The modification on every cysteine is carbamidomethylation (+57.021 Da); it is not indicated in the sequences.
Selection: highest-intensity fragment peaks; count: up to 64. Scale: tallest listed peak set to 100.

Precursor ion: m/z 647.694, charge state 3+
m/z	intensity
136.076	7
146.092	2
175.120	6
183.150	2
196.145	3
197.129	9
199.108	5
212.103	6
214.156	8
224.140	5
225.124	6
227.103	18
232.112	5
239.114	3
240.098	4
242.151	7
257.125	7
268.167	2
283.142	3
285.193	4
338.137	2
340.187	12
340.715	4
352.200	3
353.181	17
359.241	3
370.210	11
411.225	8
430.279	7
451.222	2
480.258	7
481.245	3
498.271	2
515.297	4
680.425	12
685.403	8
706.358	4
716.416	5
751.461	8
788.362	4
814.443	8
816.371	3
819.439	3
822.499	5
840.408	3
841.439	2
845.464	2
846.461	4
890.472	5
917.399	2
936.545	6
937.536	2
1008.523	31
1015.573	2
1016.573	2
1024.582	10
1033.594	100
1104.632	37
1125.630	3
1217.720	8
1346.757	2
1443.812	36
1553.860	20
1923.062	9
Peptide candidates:
1. QLQQPEIAPNAAHLALAR - confident, 99%
Calculated monoisotopic mass: 1940.0592 Da
Matched intensity: 72%
Backbone bonds with an ion: 14 of 17
Species: Enterobacter cloacae
What each peak is:
136.076	7	n/a
146.092	2	n/a
175.120	6	y1
183.150	2	n/a
196.145	3	n/a
197.129	9	n/a
199.108	5	int. PE-CO
212.103	6	int. PN
214.156	8	a2
224.140	5	b2-H2O
225.124	6	b2-NH3
227.103	18	int. PE
232.112	5	n/a
239.114	3	n/a
240.098	4	n/a
242.151	7	b2
257.125	7	int. QQ
268.167	2	n/a
283.142	3	int. APN
285.193	4	n/a
338.137	2	n/a
340.187	12	int. PEI
340.715	4	y6++
352.200	3	b3-H2O
353.181	17	b3-NH3
359.241	3	y3
370.210	11	b3
411.225	8	int. PEIA
430.279	7	y4
451.222	2	n/a
480.258	7	b4-H2O
481.245	3	b4-NH3
498.271	2	b4
515.297	4	n/a
680.425	12	y6
685.403	8	n/a
706.358	4	b6-H2O
716.416	5	n/a
751.461	8	y7
788.362	4	n/a
814.443	8	n/a
816.371	3	n/a
819.439	3	b7-H2O
822.499	5	y8
840.408	3	n/a
841.439	2	n/a
845.464	2	n/a
846.461	4	n/a
890.472	5	b8-H2O
917.399	2	n/a
936.545	6	y9
937.536	2	n/a
1008.523	31	n/a
1015.573	2	n/a
1016.573	2	y10-NH3
1024.582	10	n/a
1033.594	100	y10
1104.632	37	y11
1125.630	3	n/a
1217.720	8	y12
1346.757	2	y13
1443.812	36	y14
1553.860	20	y15-H2O
1923.062	9	n/a

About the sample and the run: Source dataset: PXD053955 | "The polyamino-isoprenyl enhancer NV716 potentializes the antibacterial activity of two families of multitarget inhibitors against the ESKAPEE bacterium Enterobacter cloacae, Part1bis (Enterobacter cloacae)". Source organism: Enterobacter cloacae. The protease used was trypsin. Instrument used: Q Exactive Plus. These are deconvoluted peaks, so an ion of higher charge, the precursor included, can appear at its 1+ m/z.